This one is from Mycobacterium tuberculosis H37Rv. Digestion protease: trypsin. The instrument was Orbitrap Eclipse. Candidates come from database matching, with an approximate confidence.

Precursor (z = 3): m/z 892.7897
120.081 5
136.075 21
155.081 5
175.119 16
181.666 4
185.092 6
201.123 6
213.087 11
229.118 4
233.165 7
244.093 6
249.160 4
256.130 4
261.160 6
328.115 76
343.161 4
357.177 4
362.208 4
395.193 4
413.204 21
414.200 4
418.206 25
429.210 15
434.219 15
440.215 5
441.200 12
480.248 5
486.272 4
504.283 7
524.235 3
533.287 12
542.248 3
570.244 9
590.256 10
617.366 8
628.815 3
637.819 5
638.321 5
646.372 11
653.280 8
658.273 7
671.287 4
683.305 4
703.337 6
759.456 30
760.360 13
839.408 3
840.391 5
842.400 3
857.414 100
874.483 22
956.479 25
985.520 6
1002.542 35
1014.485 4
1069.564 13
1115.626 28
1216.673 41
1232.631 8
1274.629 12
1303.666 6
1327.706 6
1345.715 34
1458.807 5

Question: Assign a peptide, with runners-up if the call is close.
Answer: LFTAAIDEGLNEVAYIVPGLGDAGDR, secure, 99%

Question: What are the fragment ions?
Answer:
* 857.414 = y9
* 956.479 = y10
* 418.206 = y4
* 136.075 = Imm-Y
* 175.119 = y1
* 429.210 = y9^2
* 760.360 = y8
* 1069.564 = y11
* 1274.629 = b12
* 590.256 = y6
* 617.366 = b6
* 1232.631 = y12
* 233.165 = a2
* 504.283 = b5
* 201.123 = int ID-CO
* 1303.666 = y13
* 261.160 = b2
* 703.337 = y7
* 244.093 = int NE
* 120.081 = Imm-F
* 155.081 = int PG
* 440.215 = int PGLGD
* 840.391 = y9-NH3
* 486.272 = b5-H2O
* 357.177 = int LNE
* 229.118 = int ID
* 414.200 = int EGLN
* 362.208 = b3
* 343.161 = int NEV
* 839.408 = y9-H2O

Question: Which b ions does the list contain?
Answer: b2, b3, b5, b6 and b12.